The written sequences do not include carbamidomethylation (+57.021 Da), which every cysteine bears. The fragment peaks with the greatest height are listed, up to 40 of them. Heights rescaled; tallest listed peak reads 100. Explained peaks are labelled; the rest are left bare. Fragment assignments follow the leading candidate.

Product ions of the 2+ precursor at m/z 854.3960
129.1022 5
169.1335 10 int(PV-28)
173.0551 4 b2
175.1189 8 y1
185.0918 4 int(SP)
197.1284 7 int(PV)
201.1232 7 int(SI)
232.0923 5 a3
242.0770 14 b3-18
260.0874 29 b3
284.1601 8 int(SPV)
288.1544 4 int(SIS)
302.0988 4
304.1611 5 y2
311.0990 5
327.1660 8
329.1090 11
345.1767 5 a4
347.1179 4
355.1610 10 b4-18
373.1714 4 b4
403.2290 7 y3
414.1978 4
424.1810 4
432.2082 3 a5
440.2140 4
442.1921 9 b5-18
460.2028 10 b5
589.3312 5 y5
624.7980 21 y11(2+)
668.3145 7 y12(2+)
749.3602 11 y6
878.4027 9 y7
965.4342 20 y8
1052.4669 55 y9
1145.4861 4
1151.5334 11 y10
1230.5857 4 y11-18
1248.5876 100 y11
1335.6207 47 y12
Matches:
#1 DGSISPVSSECSVVER, 99%
Mass error: -0.4 ppm
Neutral mass: 1706.777 Da
Order not fixed by the main ion series: D1-G2, S12-V13

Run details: Sample conditions: run type: standard. Peptide fragmentation: HCD. The sample consists of synthetic peptides.